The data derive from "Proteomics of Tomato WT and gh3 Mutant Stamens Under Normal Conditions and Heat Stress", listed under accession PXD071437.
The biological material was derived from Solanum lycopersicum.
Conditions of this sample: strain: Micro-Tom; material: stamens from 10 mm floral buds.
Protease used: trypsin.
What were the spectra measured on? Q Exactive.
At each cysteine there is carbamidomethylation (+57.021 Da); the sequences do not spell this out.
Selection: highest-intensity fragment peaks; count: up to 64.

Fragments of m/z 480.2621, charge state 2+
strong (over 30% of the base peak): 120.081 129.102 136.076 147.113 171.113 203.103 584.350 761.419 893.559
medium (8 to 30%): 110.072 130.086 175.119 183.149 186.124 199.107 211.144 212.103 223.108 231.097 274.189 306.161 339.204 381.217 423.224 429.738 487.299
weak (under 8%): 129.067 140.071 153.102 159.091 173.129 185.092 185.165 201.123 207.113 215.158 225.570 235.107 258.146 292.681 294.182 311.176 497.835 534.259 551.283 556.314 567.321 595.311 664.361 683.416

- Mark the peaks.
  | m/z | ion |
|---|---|
| 147.113 | y1 |
| 423.224 | y3 |
| 551.283 | y4 |
| 664.361 | y5 |
| 761.419 | y6 |
| 381.217 | y6^2+ |
| 429.738 | y7^2+ |
| 199.107 | b2 |
| 129.102 | y1-H2O |
| 130.086 | y1-NH3 |
| 258.146 | y2-H2O |
| 534.259 | y4-NH3 |
| 171.113 | a2 |
| 339.204 | internal PLQ |
| 120.081 | imm F |

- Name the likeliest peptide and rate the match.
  {"TPPLQFEK": "firm, 99%"}
Likely co-fragmented peptide: TEEGKPLVPNVVR (3+, m/z 479.94): y1 175.119, b2 231.097, y2 274.189, y4 487.299, y5 584.350, y6 683.416, y8 893.559